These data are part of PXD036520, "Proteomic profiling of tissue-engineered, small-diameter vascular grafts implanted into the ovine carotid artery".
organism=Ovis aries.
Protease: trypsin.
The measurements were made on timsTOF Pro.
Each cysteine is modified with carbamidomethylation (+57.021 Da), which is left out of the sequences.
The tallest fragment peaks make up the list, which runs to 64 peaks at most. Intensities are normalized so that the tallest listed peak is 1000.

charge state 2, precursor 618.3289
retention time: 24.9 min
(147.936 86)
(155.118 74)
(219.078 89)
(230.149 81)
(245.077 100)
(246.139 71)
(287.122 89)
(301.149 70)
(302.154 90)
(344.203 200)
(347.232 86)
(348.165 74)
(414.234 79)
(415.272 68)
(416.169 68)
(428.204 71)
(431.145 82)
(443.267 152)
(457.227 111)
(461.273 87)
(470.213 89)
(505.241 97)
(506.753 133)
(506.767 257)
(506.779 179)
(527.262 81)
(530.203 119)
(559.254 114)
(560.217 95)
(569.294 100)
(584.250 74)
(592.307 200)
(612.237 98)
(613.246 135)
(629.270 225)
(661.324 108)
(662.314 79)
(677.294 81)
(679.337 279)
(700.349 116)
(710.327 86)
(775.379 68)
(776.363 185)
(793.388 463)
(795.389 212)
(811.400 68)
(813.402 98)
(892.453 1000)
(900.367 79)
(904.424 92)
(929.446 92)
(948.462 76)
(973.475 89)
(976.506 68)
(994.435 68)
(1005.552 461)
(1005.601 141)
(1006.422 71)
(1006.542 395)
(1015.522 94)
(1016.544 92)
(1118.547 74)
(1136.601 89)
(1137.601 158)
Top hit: VMLVNSMNTVK [confident]
PTMs: none | Chemical formula: C52H94N14O16S2 | Monoisotopic mass: 1234.6414 Da | Mass error: +1.5 ppm | Matched intensity: 44% | Backbone bonds with an ion: 8 of 10 | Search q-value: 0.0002 | Measured neutral mass: 1234.643 Da | Order not fixed by the main ion series: T9-K11
Matched peaks:
(147.936 86) (none)
(155.118 74) (none)
(219.078 89) (int. SM)
(230.149 81) (none)
(245.077 100) (none)
(246.139 71) (none)
(287.122 89) (none)
(301.149 70) (int. VNS)
(302.154 90) (none)
(344.203 200) (b3)
(347.232 86) (y3)
(348.165 74) (none)
(414.234 79) (int. LVNS)
(415.272 68) (a4)
(416.169 68) (none)
(428.204 71) (none)
(431.145 82) (none)
(443.267 152) (b4)
(457.227 111) (none)
(461.273 87) (y4)
(470.213 89) (none)
(505.241 97) (none)
(506.753 133) (none)
(506.767 257) (none)
(506.779 179) (none)
(527.262 81) (none)
(530.203 119) (none)
(559.254 114) (none)
(560.217 95) (none)
(569.294 100) (none)
(584.250 74) (none)
(592.307 200) (y5)
(612.237 98) (none)
(613.246 135) (none)
(629.270 225) (none)
(661.324 108) (y6-18)
(662.314 79) (y6-17)
(677.294 81) (none)
(679.337 279) (y6)
(700.349 116) (none)
(710.327 86) (none)
(775.379 68) (b7)
(776.363 185) (y7-17)
(793.388 463) (y7)
(795.389 212) (none)
(811.400 68) (none)
(813.402 98) (none)
(892.453 1000) (y8)
(900.367 79) (none)
(904.424 92) (none)
(929.446 92) (none)
(948.462 76) (none)
(973.475 89) (none)
(976.506 68) (none)
(994.435 68) (none)
(1005.552 461) (y9)
(1005.601 141) (none)
(1006.422 71) (none)
(1006.542 395) (none)
(1015.522 94) (none)
(1016.544 92) (none)
(1118.547 74) (y10-18)
(1136.601 89) (y10)
(1137.601 158) (none)